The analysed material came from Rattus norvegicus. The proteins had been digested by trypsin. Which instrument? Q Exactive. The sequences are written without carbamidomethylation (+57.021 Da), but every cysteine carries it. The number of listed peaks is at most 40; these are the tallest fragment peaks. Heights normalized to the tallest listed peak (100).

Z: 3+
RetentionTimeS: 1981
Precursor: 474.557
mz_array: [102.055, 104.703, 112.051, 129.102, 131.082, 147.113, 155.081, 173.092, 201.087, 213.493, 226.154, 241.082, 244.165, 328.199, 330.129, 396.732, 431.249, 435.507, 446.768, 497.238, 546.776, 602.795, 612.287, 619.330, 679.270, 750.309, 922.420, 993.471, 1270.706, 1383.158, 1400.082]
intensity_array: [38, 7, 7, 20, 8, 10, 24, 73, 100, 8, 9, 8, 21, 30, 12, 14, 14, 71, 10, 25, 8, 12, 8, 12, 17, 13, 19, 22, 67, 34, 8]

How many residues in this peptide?
A total of 13 residues.

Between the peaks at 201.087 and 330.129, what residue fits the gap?
The residue mass of glutamate (E) is 129.043, which matches the gap of 129.042.

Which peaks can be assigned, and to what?
147.113 → y1 +K
244.165 → y2 +P
619.330 → y5 +THH
993.471 → y9
497.238 → y9++
546.776 → y10++ +V
201.087 → b2 +AE
330.129 → b3 +E
129.102 → y1-H2O
226.154 → y2-H2O
173.092 → a2
102.055 → imm(E)

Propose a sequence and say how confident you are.
1) AEEVASSETHHPK (high, 90%)

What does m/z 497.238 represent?
m/z 497.238 corresponds to y9++, i.e. the last 9 residues (ASSETHHPK), charge 2+.

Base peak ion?
Assignment for m/z 201.087: b2, i.e. the first 2 residues (AE), charge 1+.